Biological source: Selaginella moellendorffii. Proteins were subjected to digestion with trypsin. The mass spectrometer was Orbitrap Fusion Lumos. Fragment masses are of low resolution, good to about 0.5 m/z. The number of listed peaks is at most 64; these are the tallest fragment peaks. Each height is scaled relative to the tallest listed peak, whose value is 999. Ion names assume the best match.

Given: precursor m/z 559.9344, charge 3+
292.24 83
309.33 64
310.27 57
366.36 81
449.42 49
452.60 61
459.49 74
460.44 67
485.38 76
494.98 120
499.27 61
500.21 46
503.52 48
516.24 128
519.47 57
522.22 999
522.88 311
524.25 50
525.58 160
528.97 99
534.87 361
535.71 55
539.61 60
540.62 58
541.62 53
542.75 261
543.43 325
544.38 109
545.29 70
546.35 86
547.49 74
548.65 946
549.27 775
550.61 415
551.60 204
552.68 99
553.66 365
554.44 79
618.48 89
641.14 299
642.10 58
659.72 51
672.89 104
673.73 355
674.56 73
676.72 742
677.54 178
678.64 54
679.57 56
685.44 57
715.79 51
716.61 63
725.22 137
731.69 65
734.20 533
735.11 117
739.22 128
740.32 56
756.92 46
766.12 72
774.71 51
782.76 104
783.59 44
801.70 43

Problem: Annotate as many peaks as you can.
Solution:
618.48 y5
366.36 y6++
494.98 y8++
641.14 y10++
676.72 y11++
734.20 y12++
782.76 y13++
522.22 y13+++ or b9-H2O++

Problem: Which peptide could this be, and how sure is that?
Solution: NPDAYEAWLDEAKR
Conf.: secure, 99%

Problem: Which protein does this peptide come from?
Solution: Macro domain-containing protein (SELMODRAFT_174583, D8RV73), residues 264 to 277; number of other genes with the same peptide: 1.

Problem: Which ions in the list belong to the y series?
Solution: y5, y6, y8, y10, y11, y12 and y13.